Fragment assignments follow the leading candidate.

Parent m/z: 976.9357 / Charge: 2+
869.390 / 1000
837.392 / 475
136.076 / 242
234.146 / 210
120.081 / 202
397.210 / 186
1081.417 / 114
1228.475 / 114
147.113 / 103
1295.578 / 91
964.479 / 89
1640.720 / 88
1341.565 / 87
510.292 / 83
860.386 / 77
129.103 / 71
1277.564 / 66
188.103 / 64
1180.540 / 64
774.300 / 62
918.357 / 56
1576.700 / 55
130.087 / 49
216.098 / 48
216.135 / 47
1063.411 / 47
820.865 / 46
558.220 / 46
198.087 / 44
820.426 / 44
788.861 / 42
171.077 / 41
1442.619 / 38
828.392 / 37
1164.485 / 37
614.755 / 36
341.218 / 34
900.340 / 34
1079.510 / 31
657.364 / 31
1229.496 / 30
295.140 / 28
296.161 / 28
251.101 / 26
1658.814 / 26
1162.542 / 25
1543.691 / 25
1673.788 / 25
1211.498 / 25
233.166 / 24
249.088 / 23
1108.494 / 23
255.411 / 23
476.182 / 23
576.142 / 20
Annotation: immonium F at 120.08 | y1-H2O at 129.10 | y1-NH3 at 130.09 | immonium Y at 136.08 | y1 at 147.11 | a2 at 188.10 | b2-H2O at 198.09 | b2 at 216.10 | y2-H2O at 216.14 | y2 at 234.15 | internal SY at 251.10 | b3-H2O at 295.14 | internal TPP at 296.16 | y3 at 397.21 | y4 at 510.29 | internal PPTM(ox)D at 558.22 | y5 at 657.36 | y14-CH4SO++ at 788.86 | y6 at 820.43 | y14++ at 820.87 | y15-CH4SO++ at 837.39 | y15-H2O++ at 860.39 | y15++ at 869.39 | y8 at 964.48 | y9 at 1079.51 | y10-H2O at 1162.54 | y11-H2O at 1277.56 | y11 at 1295.58 | y12 at 1442.62 | y14 at 1640.72
ID: NTPPTM(ox)DTDGSYFLYSK
How sure: very high
PTMs: oxidation on M6 | Calculated mass: 1951.8510 Da | Mass error: +3.0 ppm | Explained intensity: 77% | Cleavages seen: 12 of 16 | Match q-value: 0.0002 | Measured neutral mass: 1951.857 Da

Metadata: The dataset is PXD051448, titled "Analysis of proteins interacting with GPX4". The biological source of the sample is Homo sapiens. Proteolysis was carried out with trypsin. Precursors were fragmented using HCD; instrument: LTQ Orbitrap.